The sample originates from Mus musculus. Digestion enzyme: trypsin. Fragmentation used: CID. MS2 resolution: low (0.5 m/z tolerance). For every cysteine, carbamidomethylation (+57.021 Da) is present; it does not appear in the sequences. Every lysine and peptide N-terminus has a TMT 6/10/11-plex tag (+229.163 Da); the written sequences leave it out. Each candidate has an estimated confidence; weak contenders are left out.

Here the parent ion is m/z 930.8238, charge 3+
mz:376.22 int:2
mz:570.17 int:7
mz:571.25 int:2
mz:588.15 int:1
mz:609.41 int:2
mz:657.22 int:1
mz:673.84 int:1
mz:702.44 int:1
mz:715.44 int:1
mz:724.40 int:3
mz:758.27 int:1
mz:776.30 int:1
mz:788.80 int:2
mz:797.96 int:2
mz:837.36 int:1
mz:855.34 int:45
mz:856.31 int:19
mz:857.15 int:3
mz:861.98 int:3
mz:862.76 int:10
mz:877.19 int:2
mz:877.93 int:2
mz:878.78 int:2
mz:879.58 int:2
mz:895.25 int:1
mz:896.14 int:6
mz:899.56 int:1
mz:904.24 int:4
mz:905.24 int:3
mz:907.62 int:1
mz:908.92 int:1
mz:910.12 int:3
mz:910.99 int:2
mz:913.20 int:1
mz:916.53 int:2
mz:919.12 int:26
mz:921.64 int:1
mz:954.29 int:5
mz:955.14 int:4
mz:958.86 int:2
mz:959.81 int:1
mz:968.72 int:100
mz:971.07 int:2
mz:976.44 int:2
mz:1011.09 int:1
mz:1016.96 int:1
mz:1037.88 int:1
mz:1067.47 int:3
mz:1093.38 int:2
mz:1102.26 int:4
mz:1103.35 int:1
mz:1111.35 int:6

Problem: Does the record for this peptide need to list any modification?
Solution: The answer is no.

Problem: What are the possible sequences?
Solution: SSTWSMTAHGATFELVPTSPPK [0.99]

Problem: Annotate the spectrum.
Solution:
- 570.17: y3
- 571.25: y3 iso1
- 724.40: b12²⁺
- 855.34: y6
- 856.31: y6 iso1
- 862.76: b14²⁺
- 919.12: b15²⁺
- 954.29: y7
- 968.72: b16²⁺

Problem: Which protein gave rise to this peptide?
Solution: Neogenin (Neo1, P97798), residues 969 to 990.

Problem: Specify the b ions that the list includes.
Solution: b12, b14, b15 and b16.

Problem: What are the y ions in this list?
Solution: y3, y6 and y7.